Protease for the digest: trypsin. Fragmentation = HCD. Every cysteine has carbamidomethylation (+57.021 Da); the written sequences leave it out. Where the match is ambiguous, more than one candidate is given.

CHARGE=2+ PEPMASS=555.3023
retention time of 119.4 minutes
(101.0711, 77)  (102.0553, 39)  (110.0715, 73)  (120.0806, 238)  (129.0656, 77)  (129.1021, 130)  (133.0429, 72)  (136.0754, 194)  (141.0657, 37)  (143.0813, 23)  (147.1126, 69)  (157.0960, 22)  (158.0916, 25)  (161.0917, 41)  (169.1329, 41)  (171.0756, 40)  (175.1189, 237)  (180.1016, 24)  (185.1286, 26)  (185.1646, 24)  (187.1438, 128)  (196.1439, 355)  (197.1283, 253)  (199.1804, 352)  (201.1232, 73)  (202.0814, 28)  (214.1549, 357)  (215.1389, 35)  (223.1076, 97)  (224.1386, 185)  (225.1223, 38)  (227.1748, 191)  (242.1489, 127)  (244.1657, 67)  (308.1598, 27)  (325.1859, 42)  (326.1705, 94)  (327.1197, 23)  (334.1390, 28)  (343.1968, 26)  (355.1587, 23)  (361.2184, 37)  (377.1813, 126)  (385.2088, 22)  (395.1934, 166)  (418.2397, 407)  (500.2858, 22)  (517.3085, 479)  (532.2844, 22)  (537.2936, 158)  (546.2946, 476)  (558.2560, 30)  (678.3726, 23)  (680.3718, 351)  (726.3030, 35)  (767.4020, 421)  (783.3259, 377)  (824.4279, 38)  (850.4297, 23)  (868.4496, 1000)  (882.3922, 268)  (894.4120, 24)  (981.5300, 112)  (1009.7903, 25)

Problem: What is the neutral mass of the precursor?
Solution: Neutral mass = 2 × (m/z − 1.00728) = 1108.590 Da.

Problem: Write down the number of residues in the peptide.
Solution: 10 residues.

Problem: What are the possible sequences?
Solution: QLTSYVGSVR
Match confidence: high, 99%

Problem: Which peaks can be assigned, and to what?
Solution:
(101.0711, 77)[a(1)+]  (102.0553, 39)[unknown]  (110.0715, 73)[unknown]  (120.0806, 238)[unknown]  (129.0656, 77)[unknown]  (129.1021, 130)[int VG-CO]  (133.0429, 72)[unknown]  (136.0754, 194)[immonium Y]  (141.0657, 37)[unknown]  (143.0813, 23)[unknown]  (147.1126, 69)[unknown]  (157.0960, 22)[int VG]  (158.0916, 25)[y(1)-NH3+]  (161.0917, 41)[unknown]  (169.1329, 41)[unknown]  (171.0756, 40)[unknown]  (175.1189, 237)[y(1)+]  (180.1016, 24)[unknown]  (185.1286, 26)[unknown]  (185.1646, 24)[unknown]  (187.1438, 128)[int LT-CO]  (196.1439, 355)[unknown]  (197.1283, 253)[int LT-H2O]  (199.1804, 352)[unknown]  (201.1232, 73)[unknown]  (202.0814, 28)[unknown]  (214.1549, 357)[a(2)+]  (215.1389, 35)[int LT]  (223.1076, 97)[unknown]  (224.1386, 185)[b(2)-H2O+]  (225.1223, 38)[b(2)-NH3+]  (227.1748, 191)[unknown]  (242.1489, 127)[b(2)+]  (244.1657, 67)[unknown]  (308.1598, 27)[unknown]  (325.1859, 42)[b(3)-H2O+]  (326.1705, 94)[b(3)-NH3+]  (327.1197, 23)[unknown]  (334.1390, 28)[unknown]  (343.1968, 26)[b(3)+]  (355.1587, 23)[unknown]  (361.2184, 37)[y(3)+]  (377.1813, 126)[unknown]  (385.2088, 22)[unknown]  (395.1934, 166)[unknown]  (418.2397, 407)[y(4)+]  (500.2858, 22)[y(5)-NH3+]  (517.3085, 479)[y(5)+]  (532.2844, 22)[unknown]  (537.2936, 158)[unknown]  (546.2946, 476)[p-H2O++]  (558.2560, 30)[unknown]  (678.3726, 23)[unknown]  (680.3718, 351)[y(6)+]  (726.3030, 35)[unknown]  (767.4020, 421)[y(7)+]  (783.3259, 377)[unknown]  (824.4279, 38)[unknown]  (850.4297, 23)[unknown]  (868.4496, 1000)[y(8)+]  (882.3922, 268)[unknown]  (894.4120, 24)[unknown]  (981.5300, 112)[y(9)+]  (1009.7903, 25)[unknown]